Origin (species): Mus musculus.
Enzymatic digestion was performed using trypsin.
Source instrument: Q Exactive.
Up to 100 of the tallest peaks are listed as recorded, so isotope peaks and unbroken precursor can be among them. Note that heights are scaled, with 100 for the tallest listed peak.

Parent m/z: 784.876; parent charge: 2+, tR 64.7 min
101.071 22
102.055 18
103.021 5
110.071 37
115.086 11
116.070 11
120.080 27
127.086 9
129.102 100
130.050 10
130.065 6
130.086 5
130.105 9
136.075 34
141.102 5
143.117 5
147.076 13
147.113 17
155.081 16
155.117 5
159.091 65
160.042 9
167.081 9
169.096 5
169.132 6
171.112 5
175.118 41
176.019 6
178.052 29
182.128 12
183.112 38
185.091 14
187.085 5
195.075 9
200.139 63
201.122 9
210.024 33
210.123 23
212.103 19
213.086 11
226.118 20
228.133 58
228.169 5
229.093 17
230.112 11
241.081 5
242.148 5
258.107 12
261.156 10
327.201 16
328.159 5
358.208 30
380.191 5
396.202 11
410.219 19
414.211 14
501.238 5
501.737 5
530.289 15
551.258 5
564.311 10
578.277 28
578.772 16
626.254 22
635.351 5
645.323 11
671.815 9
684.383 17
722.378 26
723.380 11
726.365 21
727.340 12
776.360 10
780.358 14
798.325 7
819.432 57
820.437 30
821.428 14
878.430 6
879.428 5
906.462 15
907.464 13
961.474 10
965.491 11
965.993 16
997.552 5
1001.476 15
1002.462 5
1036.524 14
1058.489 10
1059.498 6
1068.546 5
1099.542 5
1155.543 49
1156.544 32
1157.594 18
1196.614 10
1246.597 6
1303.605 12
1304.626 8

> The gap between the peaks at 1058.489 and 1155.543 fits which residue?
Here the gap is 97.054, a match for proline (P) with its residue mass of 97.053.

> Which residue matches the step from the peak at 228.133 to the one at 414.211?
Between the peaks lies a gap of 186.078, matching tryptophan (W), for which the residue mass is 186.079.

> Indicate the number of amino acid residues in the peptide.
Peptide length = 14 residues.

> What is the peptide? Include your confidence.
QVWPGPQMDTAPNK
Confidence in the match: fairly confident

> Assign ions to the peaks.
101.071 = a1; 129.102 = y1-H2O; 130.086 = y1-NH3; 147.113 = y1; 159.091 = W immonium; 200.139 = a2; 210.123 = b2-H2O; 228.133 = b2; 261.156 = y2; 358.208 = y3; 380.191 = PGPQ internal; 396.202 = b3-H2O; 414.211 = b3; 501.238 = y9^2; 501.737 = y9^2 isotope; 530.289 = y5; 551.258 = b5-NH3; 578.277 = y11^2; 645.323 = y6; 776.360 = y7; 1001.476 = y9; 1058.489 = y10; 1059.498 = y10 isotope; 1155.543 = y11; 1156.544 = y11 isotope

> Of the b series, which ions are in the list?
b2 and b3.